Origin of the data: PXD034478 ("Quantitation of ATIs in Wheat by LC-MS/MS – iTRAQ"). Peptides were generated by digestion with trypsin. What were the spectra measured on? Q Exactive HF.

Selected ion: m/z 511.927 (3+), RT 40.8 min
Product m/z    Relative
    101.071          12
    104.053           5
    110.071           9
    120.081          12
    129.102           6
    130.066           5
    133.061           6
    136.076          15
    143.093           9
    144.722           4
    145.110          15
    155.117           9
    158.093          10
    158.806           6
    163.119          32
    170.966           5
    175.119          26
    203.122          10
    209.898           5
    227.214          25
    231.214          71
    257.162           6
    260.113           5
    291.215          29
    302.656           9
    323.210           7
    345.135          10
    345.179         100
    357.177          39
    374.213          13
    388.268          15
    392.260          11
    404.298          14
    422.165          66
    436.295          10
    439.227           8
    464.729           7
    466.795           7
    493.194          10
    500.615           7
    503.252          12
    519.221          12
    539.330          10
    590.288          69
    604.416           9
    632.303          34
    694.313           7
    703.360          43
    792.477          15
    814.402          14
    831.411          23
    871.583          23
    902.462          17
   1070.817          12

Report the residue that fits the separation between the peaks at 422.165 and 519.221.
The step is 97.056; proline (P) has residue mass 97.053 and matches it.

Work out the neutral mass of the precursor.
The calculation (m/z − 1.00728) × 3 returns 1532.759 Da.

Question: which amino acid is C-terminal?
R (arginine).

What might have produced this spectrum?
(itraq4)-C(mmts)QPLAQISEQAR 0.99

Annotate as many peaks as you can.
175.119 -> y1; 374.213 -> y3; 503.252 -> y4; 590.288 -> y5; 703.360 -> y6; 902.462 -> y8; 422.165 -> b2; 519.221 -> b3; 632.303 -> b4; 831.411 -> b6; 158.093 -> y1-NH3; 814.402 -> y7-NH3; 101.071 -> imm Q; 145.110 -> cleaved tag